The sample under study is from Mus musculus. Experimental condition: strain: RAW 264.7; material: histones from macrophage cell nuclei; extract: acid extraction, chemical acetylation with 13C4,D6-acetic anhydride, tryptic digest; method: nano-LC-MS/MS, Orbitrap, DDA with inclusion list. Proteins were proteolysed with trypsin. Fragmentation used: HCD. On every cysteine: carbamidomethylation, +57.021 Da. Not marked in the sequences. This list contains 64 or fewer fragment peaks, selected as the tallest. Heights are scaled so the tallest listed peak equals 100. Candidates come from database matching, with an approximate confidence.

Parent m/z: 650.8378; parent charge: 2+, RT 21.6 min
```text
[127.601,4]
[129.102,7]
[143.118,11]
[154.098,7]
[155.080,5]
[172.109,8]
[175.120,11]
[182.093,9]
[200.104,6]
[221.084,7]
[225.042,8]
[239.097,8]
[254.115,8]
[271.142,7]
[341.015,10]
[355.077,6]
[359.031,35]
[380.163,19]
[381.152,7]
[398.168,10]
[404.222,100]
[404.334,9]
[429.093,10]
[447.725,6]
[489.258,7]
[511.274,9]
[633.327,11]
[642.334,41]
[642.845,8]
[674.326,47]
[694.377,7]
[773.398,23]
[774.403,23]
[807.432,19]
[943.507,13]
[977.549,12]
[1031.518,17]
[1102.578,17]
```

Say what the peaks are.
175.120 [y1 +R], 674.326 [y6], 773.398 [y7 +V], 943.507 [y9 +GL], 200.104 [b2 +QA], 271.142 [b3 +A], 182.093 [b2-18], 254.115 [b3-17], 398.168 [b5-17], 172.109 [a2], 642.334 [p-17(2+)], 774.403 [y7 iso1]

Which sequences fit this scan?
1. QAASGLVGQENAR [0.99]

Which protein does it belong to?
RuvB-like 1 (Ruvbl1, P60122), residues 34 to 46.